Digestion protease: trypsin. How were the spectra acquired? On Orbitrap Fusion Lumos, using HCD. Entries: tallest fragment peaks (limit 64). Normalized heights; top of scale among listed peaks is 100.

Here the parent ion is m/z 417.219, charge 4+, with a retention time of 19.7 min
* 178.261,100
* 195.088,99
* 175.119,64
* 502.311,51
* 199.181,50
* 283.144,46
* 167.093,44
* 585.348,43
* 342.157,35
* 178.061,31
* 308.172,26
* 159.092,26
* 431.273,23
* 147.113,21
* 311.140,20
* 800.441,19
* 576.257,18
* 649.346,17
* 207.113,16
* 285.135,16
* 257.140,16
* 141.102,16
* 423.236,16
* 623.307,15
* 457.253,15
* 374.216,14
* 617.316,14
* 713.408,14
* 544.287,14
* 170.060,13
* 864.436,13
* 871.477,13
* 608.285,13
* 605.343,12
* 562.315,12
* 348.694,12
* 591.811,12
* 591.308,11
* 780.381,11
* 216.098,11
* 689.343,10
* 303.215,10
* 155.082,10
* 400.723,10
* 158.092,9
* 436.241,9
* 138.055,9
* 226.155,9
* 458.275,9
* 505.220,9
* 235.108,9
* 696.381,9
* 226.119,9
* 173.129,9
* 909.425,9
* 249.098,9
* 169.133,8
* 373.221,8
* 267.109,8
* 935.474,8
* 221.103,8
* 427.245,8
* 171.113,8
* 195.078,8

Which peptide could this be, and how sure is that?
IIGHFYASQM[Oxidation]AQRK
Estimated confidence: confident, 99%

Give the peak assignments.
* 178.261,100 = ?
* 195.088,99 = ?
* 175.119,64 = ?
* 502.311,51 = y4
* 199.181,50 = a2
* 283.144,46 = ?
* 167.093,44 = ?
* 585.348,43 = y5-64
* 342.157,35 = ?
* 178.061,31 = ?
* 308.172,26 = ?
* 159.092,26 = ?
* 431.273,23 = y3
* 147.113,21 = y1
* 311.140,20 = ?
* 800.441,19 = y7-64
* 576.257,18 = ?
* 649.346,17 = y5
* 207.113,16 = ?
* 285.135,16 = ?
* 257.140,16 = ?
* 141.102,16 = ?
* 423.236,16 = ?
* 623.307,15 = y10^2
* 457.253,15 = ?
* 374.216,14 = ?
* 617.316,14 = ?
* 713.408,14 = y6-64
* 544.287,14 = ?
* 170.060,13 = ?
* 864.436,13 = y7
* 871.477,13 = y8-64
* 608.285,13 = ?
* 605.343,12 = ?
* 562.315,12 = ?
* 348.694,12 = ?
* 591.811,12 = y10-64^2 iso1
* 591.308,11 = y10-64^2
* 780.381,11 = ?
* 216.098,11 = ?
* 689.343,10 = ?
* 303.215,10 = y2
* 155.082,10 = ?
* 400.723,10 = ?
* 158.092,9 = ?
* 436.241,9 = ?
* 138.055,9 = ?
* 226.155,9 = ?
* 458.275,9 = ?
* 505.220,9 = ?
* 235.108,9 = ?
* 696.381,9 = ?
* 226.119,9 = ?
* 173.129,9 = ?
* 909.425,9 = ?
* 249.098,9 = ?
* 169.133,8 = ?
* 373.221,8 = ?
* 267.109,8 = ?
* 935.474,8 = y8
* 221.103,8 = ?
* 427.245,8 = ?
* 171.113,8 = ?
* 195.078,8 = ?

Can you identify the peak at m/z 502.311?
m/z 502.311, ion y4, the last 4 residues (AQRK), charge 1+.

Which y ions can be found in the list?
y1, y2, y3, y4, y5, y7, y8 and y10.

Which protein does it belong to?
Insulin-like growth factor 2 mRNA-binding protein 1 (IGF2BP1, Q9NZI8), residues 539 to 552.